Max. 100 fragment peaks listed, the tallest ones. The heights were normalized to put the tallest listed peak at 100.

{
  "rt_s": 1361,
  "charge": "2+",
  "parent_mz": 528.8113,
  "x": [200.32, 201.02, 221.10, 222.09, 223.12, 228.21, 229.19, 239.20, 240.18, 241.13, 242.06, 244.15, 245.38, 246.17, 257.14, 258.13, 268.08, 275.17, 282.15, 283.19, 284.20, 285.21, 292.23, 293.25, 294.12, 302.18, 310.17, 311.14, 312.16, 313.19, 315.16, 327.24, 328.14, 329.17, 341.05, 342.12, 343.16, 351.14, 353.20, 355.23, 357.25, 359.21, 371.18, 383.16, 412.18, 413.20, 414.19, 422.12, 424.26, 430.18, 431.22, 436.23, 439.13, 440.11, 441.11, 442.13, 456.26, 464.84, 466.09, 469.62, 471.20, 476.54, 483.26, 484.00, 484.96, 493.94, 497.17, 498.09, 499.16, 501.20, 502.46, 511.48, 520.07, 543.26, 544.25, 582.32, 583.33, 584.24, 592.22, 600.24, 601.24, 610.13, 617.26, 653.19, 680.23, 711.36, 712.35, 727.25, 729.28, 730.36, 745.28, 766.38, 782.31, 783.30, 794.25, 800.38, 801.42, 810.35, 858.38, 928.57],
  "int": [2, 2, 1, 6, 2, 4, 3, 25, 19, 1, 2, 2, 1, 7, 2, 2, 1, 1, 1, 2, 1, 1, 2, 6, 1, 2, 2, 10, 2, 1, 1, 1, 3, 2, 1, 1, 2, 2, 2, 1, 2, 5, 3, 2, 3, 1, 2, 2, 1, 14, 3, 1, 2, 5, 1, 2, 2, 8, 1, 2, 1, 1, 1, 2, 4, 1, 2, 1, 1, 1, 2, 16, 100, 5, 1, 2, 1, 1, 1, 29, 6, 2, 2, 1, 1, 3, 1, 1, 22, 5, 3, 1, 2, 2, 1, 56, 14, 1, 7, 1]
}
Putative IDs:
- QKAEGLAIAR | 99%
Precursor error: -0.7 ppm; Cleavages seen: 8 of 9; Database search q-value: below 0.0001; Protein: Bifunctional homocysteine S-methyltransferase/5,10-methylenetetrahydrofolate reductase (yitJ, O06745); Protein positions: 558-567; Protein's organism: Bacillus subtilis; Stretches of unproven order: A9-R10
Assigned peaks: 239.20 b2-H2O, 246.17 y2, 257.14 b2, 311.14 b3-NH3, 328.14 b3, 359.21 y3, 412.18 y4-H2O, 430.18 y4, 431.22 y4 M+1, 439.13 b4-H2O, 440.11 b4-NH3, 441.11 b4-NH3 M+1, 464.84 y9^2, 520.07 prec-H2O^2, 543.26 y5, 544.25 y5 M+1, 582.32 y6-H2O, 583.33 y6-H2O M+1, 600.24 y6, 601.24 y6 M+1, 711.36 y7-H2O, 729.28 y7, 730.36 y7 M+1, 800.38 y8, 801.42 y8 M+1

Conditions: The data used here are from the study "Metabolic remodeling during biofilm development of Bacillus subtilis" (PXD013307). The sample derives from Bacillus subtilis subsp. subtilis NCIB 3610 = ATCC 6051 = DSM 10. The sample: strain: NCIB 3610; material: pellicle biofilm cells; time: 28 h. Proteins were cut into peptides with trypsin. For these spectra the fragmentation method was HCD. MS2 resolution: low (0.5 m/z tolerance).